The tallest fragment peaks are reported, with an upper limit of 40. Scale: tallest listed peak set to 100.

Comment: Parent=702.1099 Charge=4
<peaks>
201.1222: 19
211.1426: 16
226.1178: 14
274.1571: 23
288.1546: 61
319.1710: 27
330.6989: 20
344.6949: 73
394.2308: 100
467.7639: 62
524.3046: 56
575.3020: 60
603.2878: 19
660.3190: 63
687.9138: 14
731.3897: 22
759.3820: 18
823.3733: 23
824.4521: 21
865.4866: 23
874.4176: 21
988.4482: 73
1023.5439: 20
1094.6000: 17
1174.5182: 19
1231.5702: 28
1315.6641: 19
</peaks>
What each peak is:
y(3) +GSR	319.1710
y(5) +FH	603.2878
y(6) +G	660.3190
y(7) +V	759.3820
y(8) +D	874.4176
y(9) +N	988.4482
y(10) +W	1174.5182
y(11) +G	1231.5702
y(15)²⁺	823.3733
b(5)	575.3020
b(5)²⁺	288.1546
b(6)²⁺ +L	344.6949
b(7)²⁺ +V	394.2308
b(8)²⁺ +F	467.7639
b(9)²⁺ +L	524.3046
b(13)²⁺	731.3897
Peptide candidates:
* SRPPHLVFLLADDLGWNDVGFHGSR (prob. 0.99)
Precursor error: -1.5 ppm
Bonds covered: 15 of 24
Taxon: Homo sapiens
Measured neutral mass: 2804.410 Da
Stretches of unproven order: S1-H5, A11-D13, F21-H22, G23-R25

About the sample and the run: Species of origin: Homo sapiens. Recorded for this sample: material: urine; method: MStern blot, Q Exactive, 75 min gradient, DDA. How were the ions fragmented? By HCD.